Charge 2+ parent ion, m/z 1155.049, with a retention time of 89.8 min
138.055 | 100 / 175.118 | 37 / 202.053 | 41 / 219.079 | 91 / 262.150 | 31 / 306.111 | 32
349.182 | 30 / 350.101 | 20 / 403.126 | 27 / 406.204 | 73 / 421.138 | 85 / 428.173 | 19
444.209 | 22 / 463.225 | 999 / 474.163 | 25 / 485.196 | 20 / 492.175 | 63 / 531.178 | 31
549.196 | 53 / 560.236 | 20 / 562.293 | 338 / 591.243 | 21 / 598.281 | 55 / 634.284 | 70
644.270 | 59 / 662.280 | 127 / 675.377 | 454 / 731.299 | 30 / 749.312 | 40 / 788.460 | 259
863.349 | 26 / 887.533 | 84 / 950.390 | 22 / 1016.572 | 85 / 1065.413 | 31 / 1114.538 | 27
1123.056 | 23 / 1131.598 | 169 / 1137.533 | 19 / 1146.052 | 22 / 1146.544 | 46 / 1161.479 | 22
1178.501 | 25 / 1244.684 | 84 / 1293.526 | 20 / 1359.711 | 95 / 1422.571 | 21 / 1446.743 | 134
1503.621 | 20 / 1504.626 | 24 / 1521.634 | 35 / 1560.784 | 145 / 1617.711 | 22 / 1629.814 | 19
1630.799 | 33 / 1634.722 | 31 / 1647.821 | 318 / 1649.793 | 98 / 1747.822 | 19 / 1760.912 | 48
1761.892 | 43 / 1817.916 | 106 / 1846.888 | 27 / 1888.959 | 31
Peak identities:
  175.118 y1 +R
  262.150 y2 +S
  349.182 y3 +S
  406.204 y4 +G
  463.225 y5 +G
  562.293 y6 +V
  675.377 y7 +L
  788.460 y8 +I
  887.533 y9 +V
  1016.572 y10 +E
  1131.598 y11 +D
  1244.684 y12 +I
  1359.711 y13 +D
  1446.743 y14 +S
  1560.784 y15 +N
  1647.821 y16 +S
  1760.912 y17 +L
  1817.916 y18 +G
  1888.959 y19 +A
  219.079 b2 +AM(ox)
  306.111 b3 +S
  421.138 b4 +D
  492.175 b5 +A
  549.196 b6 +G
  662.280 b7 +L
  749.312 b8 +S
  863.349 b9 +N
  950.390 b10 +S
  1065.413 b11 +D
  1178.501 b12 +I
  1293.526 b13 +D
  1422.571 b14 +E
  1521.634 b15 +V
  1634.722 b16 +I
  1629.814 y16-H2O
  1630.799 y16-NH3
  403.126 b4-H2O
  474.163 b5-H2O
  485.196 b6-CH4SO
  598.281 b7-CH4SO
  644.270 b7-H2O
  731.299 b8-H2O
  1161.479 b12-NH3
  1503.621 b15-H2O
  634.284 a7
  1123.056 precursor-CH4SO^2+
  1146.052 precursor-H2O^2+
  1146.544 precursor-NH3^2+
  350.101 int M(ox)SD
  1504.626 b15-H2O isotope
Peptide: AM(ox)SDAGLSNSDIDEVILVGGSSR, secure
PTMs: oxidation on M2; Formula: C93H157N27O39S; Monoisotopic mass: 2308.0853 Da; Matched intensity: 90%; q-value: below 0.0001; Residues whose order the peaks leave open: A1-M2

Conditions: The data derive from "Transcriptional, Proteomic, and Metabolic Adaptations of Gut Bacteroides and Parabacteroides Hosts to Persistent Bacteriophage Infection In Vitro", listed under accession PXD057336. The peptides result from digestion with trypsin. Acquisition details: instrument Orbitrap Exploris 480, fragmentation HCD.